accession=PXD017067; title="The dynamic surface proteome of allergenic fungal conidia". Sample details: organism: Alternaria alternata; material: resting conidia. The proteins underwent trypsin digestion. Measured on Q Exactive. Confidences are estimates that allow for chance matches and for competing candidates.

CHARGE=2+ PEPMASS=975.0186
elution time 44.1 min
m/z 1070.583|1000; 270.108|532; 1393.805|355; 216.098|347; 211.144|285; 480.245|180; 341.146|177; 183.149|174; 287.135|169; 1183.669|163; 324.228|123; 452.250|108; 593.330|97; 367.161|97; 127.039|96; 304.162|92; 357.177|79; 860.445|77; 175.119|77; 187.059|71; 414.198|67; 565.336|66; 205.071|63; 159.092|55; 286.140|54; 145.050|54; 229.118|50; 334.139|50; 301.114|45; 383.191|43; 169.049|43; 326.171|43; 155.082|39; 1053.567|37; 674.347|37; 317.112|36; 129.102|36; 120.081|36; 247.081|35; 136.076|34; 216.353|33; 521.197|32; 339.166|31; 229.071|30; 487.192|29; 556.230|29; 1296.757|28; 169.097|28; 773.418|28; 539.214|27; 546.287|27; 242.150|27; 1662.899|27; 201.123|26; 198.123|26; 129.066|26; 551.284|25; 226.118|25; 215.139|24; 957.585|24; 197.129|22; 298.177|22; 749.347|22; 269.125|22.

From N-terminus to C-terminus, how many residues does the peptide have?
Length: 18 residues.

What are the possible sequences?
TNAPGDPIIPISVQLEER
Probability correct: 99%
Not ruled out: none

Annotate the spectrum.
155.08	PG internal
169.10	AP internal
175.12	y1
183.15	PI-28 internal
201.12	IS internal
211.14	PI internal
216.10	b2
226.12	APG internal
242.15	QL internal
269.13	b3-18
270.11	b3-17
287.14	b3
298.18	PIS internal
304.16	y2
324.23	PII internal
326.17	DPI internal
341.15	APGD internal
367.16	b4-17
383.19	GDPI internal
480.25	PGDPI internal
539.21	b6-17
546.29	y4
593.33	PGDPII internal
674.35	y5
749.35	b8-17
773.42	y6
860.45	y7
1053.57	y9-17
1070.58	y9
1183.67	y10
1296.76	y11
1393.81	y12
1662.90	y15

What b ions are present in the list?
b2 and b3.

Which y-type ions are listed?
y1, y2, y4, y5, y6, y7, y9, y10, y11, y12 and y15.

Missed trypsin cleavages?
Zero missed sites.